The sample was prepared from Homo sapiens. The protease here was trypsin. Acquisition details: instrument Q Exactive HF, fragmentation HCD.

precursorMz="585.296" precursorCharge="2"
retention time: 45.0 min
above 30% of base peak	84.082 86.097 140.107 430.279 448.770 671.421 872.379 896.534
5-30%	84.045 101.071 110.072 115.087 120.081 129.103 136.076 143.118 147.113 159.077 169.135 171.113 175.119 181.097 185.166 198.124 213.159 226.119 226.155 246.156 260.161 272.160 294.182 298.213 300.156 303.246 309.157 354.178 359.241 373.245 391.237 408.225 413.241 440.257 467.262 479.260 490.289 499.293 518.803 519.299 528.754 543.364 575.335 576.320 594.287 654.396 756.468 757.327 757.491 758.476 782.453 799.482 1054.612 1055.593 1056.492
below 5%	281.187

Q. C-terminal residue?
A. Lysine, written K.

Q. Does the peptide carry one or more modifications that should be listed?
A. Yes - propionylation on K2.

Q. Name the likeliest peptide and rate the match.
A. IK[Propionyl]DYDANFK
How sure: 0.90

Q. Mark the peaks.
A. 86.097 L/I immonium, 872.379 y(7), 84.082 K-NH3 immonium, 129.103 y(1)-H2O, 1056.492 y(8), 298.213 b(2), 479.260 y(4), 528.754 y(8) 2+, 147.113 y(1), 120.081 F immonium, 294.182 y(2), 408.225 y(3), 594.287 y(5), 136.076 Y immonium, 413.241 b(3), 281.187 b(2)-NH3

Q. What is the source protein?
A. Large ribosomal subunit protein mL45 (MRPL45, Q9BRJ2), residues 125 to 133.

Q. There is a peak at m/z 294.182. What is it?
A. That's y(2) at m/z 294.182, in other words the last 2 residues (FK), charge 1+.

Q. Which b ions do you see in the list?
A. b2 and b3.

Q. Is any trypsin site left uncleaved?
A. None were missed.